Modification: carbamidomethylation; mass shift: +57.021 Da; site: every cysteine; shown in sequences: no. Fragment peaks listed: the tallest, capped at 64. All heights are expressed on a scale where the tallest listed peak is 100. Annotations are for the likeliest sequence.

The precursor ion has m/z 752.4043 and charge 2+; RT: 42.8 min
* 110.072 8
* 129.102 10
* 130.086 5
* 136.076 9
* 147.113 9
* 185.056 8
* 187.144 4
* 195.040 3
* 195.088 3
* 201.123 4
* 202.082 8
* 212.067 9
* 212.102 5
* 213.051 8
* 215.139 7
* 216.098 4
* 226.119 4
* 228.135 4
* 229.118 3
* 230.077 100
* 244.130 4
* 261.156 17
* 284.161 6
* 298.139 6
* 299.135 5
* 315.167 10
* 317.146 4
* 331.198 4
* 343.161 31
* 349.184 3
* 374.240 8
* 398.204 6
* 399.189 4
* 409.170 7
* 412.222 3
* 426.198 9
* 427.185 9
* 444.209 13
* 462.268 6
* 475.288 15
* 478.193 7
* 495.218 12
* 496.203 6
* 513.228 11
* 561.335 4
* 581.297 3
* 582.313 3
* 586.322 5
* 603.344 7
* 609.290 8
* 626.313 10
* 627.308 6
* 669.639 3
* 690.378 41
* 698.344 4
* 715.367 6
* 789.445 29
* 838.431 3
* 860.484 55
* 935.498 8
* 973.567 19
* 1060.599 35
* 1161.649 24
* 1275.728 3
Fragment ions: y1 +K = 147.113; y2 +N = 261.156; y3 +L = 374.240; y4 +T = 475.288; y5 +Q = 603.344; y6 +S = 690.378; y7 +V = 789.445; y8 +A = 860.484; y9 +I = 973.567; y10 +S = 1060.599; y11 +T = 1161.649; b2 +DN = 230.077; b3 +L = 343.161; b4 +T = 444.209; b7 +SIA = 715.367; y1-H2O = 129.102; y1-NH3 = 130.086; y2-NH3 = 244.130; y5-NH3 = 586.322; b2-H2O = 212.067; b2-NH3 = 213.051; b4-H2O = 426.198; b4-NH3 = 427.185; b5-H2O = 513.228; b6-H2O = 626.313; a2 = 202.082; a3 = 315.167; internal LT-CO = 187.144; internal SI = 201.123; internal LT = 215.139; internal SQ = 216.098; internal NL = 228.135; internal SQT-H2O = 299.135; internal SQT = 317.146
Candidate: DNLTSIAVSQTLNK
Reliability: 0.99
Lower-ranked matches: none found
PTMs: none | Precursor error: +0.0 ppm | Bond coverage: 12 of 13 | Protein: WD repeat-containing protein 19 (WDR19, Q8NEZ3) | Protein's organism: Homo sapiens

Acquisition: Origin (species): Homo sapiens. Digestion protease: trypsin. The method of fragmentation was HCD.